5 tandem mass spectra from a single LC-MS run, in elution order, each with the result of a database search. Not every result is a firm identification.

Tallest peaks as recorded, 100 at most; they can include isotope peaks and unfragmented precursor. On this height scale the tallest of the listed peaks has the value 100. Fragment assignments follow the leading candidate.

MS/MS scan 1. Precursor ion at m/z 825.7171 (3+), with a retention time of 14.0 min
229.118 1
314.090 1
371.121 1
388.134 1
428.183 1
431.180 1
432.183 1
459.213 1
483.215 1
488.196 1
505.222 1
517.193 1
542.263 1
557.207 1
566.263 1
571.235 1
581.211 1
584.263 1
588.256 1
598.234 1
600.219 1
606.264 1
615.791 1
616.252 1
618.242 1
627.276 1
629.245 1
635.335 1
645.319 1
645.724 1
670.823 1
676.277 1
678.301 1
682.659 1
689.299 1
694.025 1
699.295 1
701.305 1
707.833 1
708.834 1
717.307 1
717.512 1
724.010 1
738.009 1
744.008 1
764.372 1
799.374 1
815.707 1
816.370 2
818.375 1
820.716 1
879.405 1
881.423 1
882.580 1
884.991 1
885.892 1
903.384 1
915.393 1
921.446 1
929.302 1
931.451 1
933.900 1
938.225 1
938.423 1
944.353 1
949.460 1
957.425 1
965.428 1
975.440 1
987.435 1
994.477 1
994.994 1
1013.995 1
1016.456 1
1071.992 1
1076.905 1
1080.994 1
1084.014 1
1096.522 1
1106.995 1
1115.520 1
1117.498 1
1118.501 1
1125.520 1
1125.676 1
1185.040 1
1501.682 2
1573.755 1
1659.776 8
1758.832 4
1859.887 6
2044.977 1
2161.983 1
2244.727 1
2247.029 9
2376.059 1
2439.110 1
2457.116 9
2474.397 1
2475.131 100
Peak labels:
ion	m/z
y6	635.34
y7 +E	764.37
y8 +D	879.41
y9 +H	1016.46
y10 +T	1117.50
y11^2 +L	615.79
y13^2 +PS	707.83
y14 +S	1501.68
y16 +SA	1659.78
y17 +V	1758.83
y18 +T	1859.89
y19^2 +Q	994.48
y20 +G	2044.98
y22 +SD	2247.03
y23 +E	2376.06
b2 +VE	229.12
b4 +SD	431.18
b5 +G	488.20
b6 +Q	616.25
b7 +T	717.31
b8 +V	816.37
y18-H2O^2	921.45
y20-H2O^2	1014.00
y21-NH3^2	1071.99
y22-NH3^2	1115.52
b6-H2O	598.23
b7-H2O	699.30
b10-NH3	957.43
a6	588.26
precursor	2475.13
y10 isotope	1118.50
What it could be:
1. VESDGQTVSASPSLTHDESAQTTK (60%)
Precursor neutral mass: 2474.129 Da

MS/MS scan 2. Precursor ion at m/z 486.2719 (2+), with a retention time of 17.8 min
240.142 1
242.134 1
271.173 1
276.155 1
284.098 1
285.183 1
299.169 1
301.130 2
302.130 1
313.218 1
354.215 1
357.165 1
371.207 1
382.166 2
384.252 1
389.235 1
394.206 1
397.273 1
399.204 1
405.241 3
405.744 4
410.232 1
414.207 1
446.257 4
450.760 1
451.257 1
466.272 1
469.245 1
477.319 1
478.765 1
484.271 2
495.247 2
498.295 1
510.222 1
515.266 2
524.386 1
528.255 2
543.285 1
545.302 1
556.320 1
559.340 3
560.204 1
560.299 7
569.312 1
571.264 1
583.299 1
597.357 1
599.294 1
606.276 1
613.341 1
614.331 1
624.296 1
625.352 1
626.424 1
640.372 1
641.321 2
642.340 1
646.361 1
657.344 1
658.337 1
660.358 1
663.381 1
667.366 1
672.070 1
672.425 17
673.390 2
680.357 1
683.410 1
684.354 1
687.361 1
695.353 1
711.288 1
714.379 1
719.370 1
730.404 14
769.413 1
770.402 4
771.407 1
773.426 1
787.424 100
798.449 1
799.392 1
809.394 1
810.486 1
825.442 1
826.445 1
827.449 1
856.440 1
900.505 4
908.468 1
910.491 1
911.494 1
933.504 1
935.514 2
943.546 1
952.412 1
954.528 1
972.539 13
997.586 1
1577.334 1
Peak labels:
ion	m/z
y2 +EK	276.16
y3 +I	389.24
y4 +G	446.26
y5 +N	560.30
y7 +GI	730.40
y8 +G	787.42
y9 +L	900.51
y9^2	450.76
b4	299.17
b9	825.44
y8-H2O	769.41
y8-NH3	770.40
a4	271.17
y8-NH3 isotope	771.41
b9 isotope	826.45
What it could be:
1. ALGGINGIEK (99%)
Molecular formula: C42H74N12O14 | Error: -15.9 ppm | Protein: Calcium-transporting ATPase (PDIGIT_LOCUS1815, A0A9W4XQC6) | Position in protein: 199-208 | Protein's organism: Periconia digitata | Precursor neutral mass: 970.529 Da

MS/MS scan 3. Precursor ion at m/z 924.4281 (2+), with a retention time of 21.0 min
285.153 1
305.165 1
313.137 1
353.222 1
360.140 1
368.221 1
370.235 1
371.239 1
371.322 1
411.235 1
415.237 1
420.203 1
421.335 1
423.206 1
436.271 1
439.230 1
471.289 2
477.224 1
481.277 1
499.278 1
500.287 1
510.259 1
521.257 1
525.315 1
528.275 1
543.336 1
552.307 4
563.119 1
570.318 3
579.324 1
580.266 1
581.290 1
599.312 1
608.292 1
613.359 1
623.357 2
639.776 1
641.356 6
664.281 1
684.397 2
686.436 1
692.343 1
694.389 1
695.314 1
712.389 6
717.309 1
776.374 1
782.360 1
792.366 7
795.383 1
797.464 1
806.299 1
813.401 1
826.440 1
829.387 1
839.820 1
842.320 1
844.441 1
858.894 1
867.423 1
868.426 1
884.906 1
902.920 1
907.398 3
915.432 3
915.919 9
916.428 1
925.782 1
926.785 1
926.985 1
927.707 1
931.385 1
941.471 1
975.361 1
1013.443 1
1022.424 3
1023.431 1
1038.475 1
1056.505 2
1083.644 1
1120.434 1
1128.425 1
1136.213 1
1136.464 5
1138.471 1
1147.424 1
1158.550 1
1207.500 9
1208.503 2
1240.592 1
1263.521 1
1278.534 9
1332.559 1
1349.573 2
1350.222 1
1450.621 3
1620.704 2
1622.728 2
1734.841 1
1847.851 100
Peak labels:
ion	m/z
y4	420.20
y5 +T	521.26
y6 +S	608.29
y7 +S	695.31
y8 +P	792.37
y9 +D	907.40
y10 +D	1022.42
y11 +N	1136.46
y12 +A	1207.50
y13 +A	1278.53
y13^2	639.78
y14 +A	1349.57
y15 +T	1450.62
y16^2 +L	782.36
y17 +G	1620.70
y18^2 +L	867.42
b4	285.15
b6 +LT	499.28
b7 +A	570.32
b8 +A	641.36
b9 +A	712.39
b10 +N	826.44
b11 +D	941.47
b12 +D	1056.51
b14 +PS	1240.59
y14-NH3	1332.56
y15-NH3^2	717.31
y18-NH3^2	858.89
b6-H2O	481.28
b7-H2O	552.31
b8-H2O	623.36
b9-H2O	694.39
b12-H2O	1038.48
a6	471.29
a8	613.36
a9	684.40
precursor-H2O^2	915.43
precursor-NH3^2	915.92
precursor	1847.85
precursor-NH3^2 isotope	916.43
y10 isotope	1023.43
y12 isotope	1208.50
What it could be:
1. GGLGLTAAANDDPSSTDASK (99%)
Molecular formula: C74H122N22O33 | Error: -6.9 ppm | Protein: RhoGAP-domain-containing protein (PDIGIT_LOCUS14970, A0A9W4UTH5) | Position in protein: 423-442 | Protein's organism: Periconia digitata | Precursor neutral mass: 1846.842 Da

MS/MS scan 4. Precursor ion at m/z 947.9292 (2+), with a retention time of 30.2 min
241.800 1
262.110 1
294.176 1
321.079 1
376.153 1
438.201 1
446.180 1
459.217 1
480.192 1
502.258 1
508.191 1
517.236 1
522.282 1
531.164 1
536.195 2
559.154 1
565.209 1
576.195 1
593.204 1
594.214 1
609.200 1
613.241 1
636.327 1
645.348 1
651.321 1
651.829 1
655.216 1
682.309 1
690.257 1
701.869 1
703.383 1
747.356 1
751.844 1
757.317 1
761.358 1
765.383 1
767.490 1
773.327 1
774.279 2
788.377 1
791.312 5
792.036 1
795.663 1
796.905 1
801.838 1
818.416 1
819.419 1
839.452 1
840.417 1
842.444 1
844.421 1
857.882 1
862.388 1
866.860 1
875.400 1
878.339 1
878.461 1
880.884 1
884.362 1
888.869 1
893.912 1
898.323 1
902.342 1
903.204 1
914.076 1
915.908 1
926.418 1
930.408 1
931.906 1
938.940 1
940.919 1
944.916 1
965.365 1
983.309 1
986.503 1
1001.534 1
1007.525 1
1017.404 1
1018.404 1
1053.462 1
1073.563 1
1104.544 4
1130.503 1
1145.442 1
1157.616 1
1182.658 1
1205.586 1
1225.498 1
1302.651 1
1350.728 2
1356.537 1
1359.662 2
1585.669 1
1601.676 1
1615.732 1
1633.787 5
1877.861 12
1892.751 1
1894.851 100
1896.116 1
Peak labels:
ion	m/z
y2 +FK	294.18
y4 +EV	522.28
y5 +N	636.33
y6 +E	765.38
y7 +L	878.46
y9 +PE	1104.54
y10 +T	1205.59
y11 +P	1302.65
y11^2	651.83
y12 +G	1359.66
b3 +FNN	376.15
b4 +C[Carbamidomethyl]	536.20
b5 +G	593.20
b6 +P	690.26
b7 +T	791.31
b9 +PE	1017.40
b10 +L	1130.50
b14	1601.68
y6-H2O	747.36
y13-NH3^2	751.84
y14-H2O	1615.73
b7-NH3	774.28
b12-NH3	1356.54
a4	508.19
precursor-H2O^2	938.94
precursor	1894.85
What it could be:
1. FNNC[Carbamidomethyl]GPTPELENEVFK (90%)
Molecular formula: C83H123N21O28S | Error: -6.8 ppm | Protein: guanosine-diphosphatase (PDIGIT_LOCUS14403, A0A9W4XUK6) | Position in protein: 160-175 | Protein's organism: Periconia digitata | Precursor neutral mass: 1893.844 Da

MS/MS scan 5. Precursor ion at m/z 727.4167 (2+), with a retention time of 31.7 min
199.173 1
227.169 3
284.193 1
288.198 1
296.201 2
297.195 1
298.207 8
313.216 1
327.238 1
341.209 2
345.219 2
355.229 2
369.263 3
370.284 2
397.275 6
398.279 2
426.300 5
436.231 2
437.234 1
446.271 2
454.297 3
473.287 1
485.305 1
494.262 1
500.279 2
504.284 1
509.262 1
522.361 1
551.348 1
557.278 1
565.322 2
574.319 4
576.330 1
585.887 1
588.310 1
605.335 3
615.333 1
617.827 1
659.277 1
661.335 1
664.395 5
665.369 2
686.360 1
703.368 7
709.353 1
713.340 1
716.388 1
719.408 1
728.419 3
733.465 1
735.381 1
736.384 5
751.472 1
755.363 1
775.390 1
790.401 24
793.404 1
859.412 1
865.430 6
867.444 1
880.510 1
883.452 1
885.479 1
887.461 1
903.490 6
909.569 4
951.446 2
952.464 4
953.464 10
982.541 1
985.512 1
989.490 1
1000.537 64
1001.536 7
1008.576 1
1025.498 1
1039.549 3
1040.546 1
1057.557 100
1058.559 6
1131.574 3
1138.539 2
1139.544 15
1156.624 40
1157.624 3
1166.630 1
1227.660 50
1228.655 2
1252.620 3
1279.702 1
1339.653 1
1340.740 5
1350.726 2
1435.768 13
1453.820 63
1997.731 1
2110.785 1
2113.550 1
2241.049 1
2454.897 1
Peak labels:
ion	m/z
y2 +LR	288.20
y3 +G	345.22
y4 +T	446.27
y5 +Q	574.32
y6 +E	703.37
y7 +S	790.40
y8 +L	903.49
y9 +P	1000.54
y10 +G	1057.56
y11 +V	1156.62
y12 +A	1227.66
y13 +L	1340.74
b3 +LLA	298.21
b4 +V	397.28
b5 +G	454.30
b6 +P	551.35
b8 +LS	751.47
b9 +E	880.51
b10 +Q	1008.58
b12 +TG	1166.63
b13 +L	1279.70
y8-H2O	885.48
y9-H2O	982.54
y10-H2O	1039.55
y12-H2O^2	605.34
b8-H2O	733.47
precursor	1453.82
int(LAV)	284.19
b4 isotope	398.28
y9 isotope	1001.54
y10-H2O isotope	1040.55
y10 isotope	1058.56
y11 isotope	1157.62
y12 isotope	1228.66
What it could be:
1. LLAVGPLSEQTGLR (99%)
Molecular formula: C64H112N18O20 | Error: -7.7 ppm | Protein: Pyruvate carboxylase (PDIGIT_LOCUS14674, A0A9W4UVI6) | Position in protein: 1080-1093 | Protein's organism: Periconia digitata | Precursor neutral mass: 1452.819 Da

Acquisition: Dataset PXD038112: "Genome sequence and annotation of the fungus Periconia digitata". The biological material was derived from Periconia digitata. The peptides result from digestion with trypsin. The data come from timsTOF Pro.